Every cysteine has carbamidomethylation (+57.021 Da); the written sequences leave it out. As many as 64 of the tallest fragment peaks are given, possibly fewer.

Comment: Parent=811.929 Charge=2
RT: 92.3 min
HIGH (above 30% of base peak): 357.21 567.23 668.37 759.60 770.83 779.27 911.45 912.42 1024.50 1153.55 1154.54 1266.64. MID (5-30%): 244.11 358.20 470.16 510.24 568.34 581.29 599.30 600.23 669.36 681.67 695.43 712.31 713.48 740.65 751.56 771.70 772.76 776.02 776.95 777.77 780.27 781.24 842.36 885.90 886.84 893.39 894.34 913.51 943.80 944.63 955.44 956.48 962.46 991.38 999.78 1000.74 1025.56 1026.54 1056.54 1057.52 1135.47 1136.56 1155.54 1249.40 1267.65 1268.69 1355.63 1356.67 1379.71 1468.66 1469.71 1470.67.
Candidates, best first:
- DQIIELDQTGNQLK[+8.0142]	0.99
Chemical formula: C62[13C]6H115N17[15N]2O26
Cleavages seen: 10 of 13
Precursor neutral mass: 1621.843 Da
Order not fixed by the main ion series: D1-Q2, D7-Q8, N11-Q12
Fragment ions:
244.11 → b2
357.21 → b3
358.20 → b3 13C
470.16 → b4
510.24 → y4
567.23 → y5
568.34 → y5 13C
581.29 → b5-H2O
599.30 → b5
600.23 → b5 13C
668.37 → y6
669.36 → y6 13C
695.43 → b6-NH3
712.31 → b6
713.48 → b6 13C
893.39 → y8-H2O
911.45 → y8
912.42 → y8 13C
955.44 → b8
956.48 → b8 13C
1024.50 → y9
1025.56 → y9 13C
1056.54 → b9
1057.52 → b9 13C
1153.55 → y10
1154.54 → y10 13C
1266.64 → y11
1267.65 → y11 13C
1355.63 → b12
1379.71 → y12
1468.66 → b13
1469.71 → b13 13C

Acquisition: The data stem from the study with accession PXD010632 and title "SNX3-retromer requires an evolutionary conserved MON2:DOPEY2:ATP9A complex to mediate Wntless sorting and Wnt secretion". Species of origin: Homo sapiens. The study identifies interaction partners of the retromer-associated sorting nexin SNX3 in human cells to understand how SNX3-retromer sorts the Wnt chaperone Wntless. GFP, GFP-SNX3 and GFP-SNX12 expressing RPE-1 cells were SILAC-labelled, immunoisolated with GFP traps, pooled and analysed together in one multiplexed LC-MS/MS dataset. Sample conditions: strain: RPE-1; material: cell lysate; extract: GFP nanotrap immunoprecipitation; silac channels: GFP (light), GFP-SNX3 (medium), GFP-SNX12 (heavy). Cleaved with trypsin. Fragmentation by CID; spectra measured on LTQ Orbitrap Velos. Fragment tolerance: 0.5 m/z.